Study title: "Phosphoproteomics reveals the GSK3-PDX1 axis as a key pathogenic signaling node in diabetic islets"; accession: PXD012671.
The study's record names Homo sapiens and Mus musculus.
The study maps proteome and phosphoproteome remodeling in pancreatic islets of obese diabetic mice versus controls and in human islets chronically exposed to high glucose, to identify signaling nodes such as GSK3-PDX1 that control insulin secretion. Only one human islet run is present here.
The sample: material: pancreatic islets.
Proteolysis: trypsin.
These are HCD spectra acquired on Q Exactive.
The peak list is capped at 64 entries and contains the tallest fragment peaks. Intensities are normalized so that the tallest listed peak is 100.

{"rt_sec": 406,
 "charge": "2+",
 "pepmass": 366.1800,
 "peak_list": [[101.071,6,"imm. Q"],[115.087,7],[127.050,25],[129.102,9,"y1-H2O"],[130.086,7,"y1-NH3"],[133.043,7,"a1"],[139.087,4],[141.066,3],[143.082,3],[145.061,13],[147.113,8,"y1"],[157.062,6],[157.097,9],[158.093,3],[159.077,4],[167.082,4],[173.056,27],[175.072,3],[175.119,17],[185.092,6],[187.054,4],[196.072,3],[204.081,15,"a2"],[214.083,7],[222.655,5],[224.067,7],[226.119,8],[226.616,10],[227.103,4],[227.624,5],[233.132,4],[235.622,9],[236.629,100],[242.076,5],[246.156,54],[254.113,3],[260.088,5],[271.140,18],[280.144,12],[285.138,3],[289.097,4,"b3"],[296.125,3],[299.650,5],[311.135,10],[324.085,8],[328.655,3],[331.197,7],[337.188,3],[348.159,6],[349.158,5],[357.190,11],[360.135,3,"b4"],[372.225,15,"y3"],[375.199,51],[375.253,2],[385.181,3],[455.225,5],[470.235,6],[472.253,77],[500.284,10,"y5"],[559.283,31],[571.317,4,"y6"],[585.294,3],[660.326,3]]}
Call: C[Carbamidomethyl]AGAPQK
Conf.: 90%
Mods: carbamidomethylation on C1
Mass error: +3.1 ppm
Share of listed intensity explained: 12%
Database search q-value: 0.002
Precursor neutral mass: 730.345 Da
Residues whose order the peaks leave open: P5-Q6